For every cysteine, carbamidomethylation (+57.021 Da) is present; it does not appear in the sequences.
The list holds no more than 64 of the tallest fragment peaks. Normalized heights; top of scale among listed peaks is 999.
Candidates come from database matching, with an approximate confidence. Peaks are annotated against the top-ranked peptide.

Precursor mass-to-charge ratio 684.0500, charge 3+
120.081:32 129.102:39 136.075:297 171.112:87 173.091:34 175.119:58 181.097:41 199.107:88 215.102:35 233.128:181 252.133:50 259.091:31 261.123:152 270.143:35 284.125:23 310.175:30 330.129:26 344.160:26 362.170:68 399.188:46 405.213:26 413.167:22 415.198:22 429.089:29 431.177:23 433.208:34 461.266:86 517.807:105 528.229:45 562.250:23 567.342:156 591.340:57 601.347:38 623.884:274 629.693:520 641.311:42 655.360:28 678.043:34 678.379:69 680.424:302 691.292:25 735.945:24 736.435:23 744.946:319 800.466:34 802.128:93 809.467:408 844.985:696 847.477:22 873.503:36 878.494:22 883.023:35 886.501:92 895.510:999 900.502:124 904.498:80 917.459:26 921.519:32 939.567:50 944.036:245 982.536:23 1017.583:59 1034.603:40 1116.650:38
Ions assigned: 175.119 y1+ +R, 921.519 y8+, 461.266 y8++, 1034.603 y9+ +L, 517.807 y9++, 567.342 y10++ +V, 623.884 y11++ +L, 680.424 y12++ +I, 744.946 y13++ +E, 809.467 y14++ +E, 844.985 y15++ +A, 895.510 y16++ +T, 944.036 y17++ +P, 629.693 y17+++, 261.123 b2+ +YP, 362.170 b3+ +T, 433.208 b4+ +A, 562.250 b5+ +E, 691.292 b6+ +E, 917.459 b8+ +IL, 847.477 y7-NH3+, 904.498 y8-NH3+, 1017.583 y9-NH3+, 1116.650 y10-NH3+, 735.945 y13-H2O++, 736.435 y13-NH3++, 800.466 y14-H2O++, 344.160 b3-H2O+, 415.198 b4-H2O+, 233.128 a2+, 405.213 a4+, 678.043 p-H2O+++, 171.112 int LG, 173.091 int TA, 181.097 int PT-H2O, 199.107 int PT, 252.133 int PTA-H2O, 259.091 int EE, 270.143 int PTA, 330.129 int AEE, 399.188 int PTAE, 431.177 int TAEE, 528.229 int PTAEE, 641.311 int PTAEEI, 136.075 imm. Y, 678.379 p-H2O+++ M+1
Plausible peptides:
1. YPTAEEILVLGGYLRLSR [near certain, 99%]
Formula: C94H152N24O27
Monoisotopic mass: 2049.1259 Da
Backbone bonds with an ion: 11 of 17
Organism: Homo sapiens
Neutral mass: 2049.128 Da
Residues the ladder does not order: G11-S17

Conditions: The biological material was derived from Homo sapiens. Enzyme used for proteolysis: trypsin. Method used for fragmentation: HCD.